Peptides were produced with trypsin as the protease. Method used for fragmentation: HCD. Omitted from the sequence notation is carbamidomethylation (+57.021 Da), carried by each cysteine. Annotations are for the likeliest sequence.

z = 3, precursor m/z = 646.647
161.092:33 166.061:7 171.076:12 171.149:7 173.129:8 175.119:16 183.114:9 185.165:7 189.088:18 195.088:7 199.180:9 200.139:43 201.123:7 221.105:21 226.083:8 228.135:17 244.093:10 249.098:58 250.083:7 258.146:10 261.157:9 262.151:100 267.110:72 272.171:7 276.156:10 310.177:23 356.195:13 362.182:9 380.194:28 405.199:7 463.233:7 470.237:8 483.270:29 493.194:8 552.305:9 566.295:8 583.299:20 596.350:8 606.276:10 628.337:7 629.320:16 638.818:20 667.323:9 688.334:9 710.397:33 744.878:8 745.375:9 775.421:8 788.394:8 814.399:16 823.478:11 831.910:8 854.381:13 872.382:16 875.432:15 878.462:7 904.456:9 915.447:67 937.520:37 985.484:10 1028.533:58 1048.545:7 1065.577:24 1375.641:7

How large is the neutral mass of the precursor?
1936.919 Da, the result of (m/z minus 1.00728) times 3.

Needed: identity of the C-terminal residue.
Residue: lysine (K).

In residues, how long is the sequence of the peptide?
It contains 17 residues.

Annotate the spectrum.
161.092 a2; 171.076 b2-H2O; 189.088 b2; 258.146 y2-H2O; 276.156 y2; 405.199 y3; 566.295 y9++; 629.320 y5-H2O; 688.334 y11++; 744.878 y12++; 745.375 y12++ M+1; 775.421 y6; 788.394 y13++; 831.910 y14++; 875.432 y15++; 904.456 y7; 1375.641 y11

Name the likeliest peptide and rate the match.
- TSSSSLDENLEKEIEEK: 99%
Probably co-isolated: NLQNINLPNPR (2+, m/z 646.86): 175.119 y1; 228.135 b2; 272.171 y2; 356.195 b3; 470.237 b4; 483.270 y4; 596.350 y5; 710.397 y6; 823.478 y7; 937.520 y8; 1065.577 y9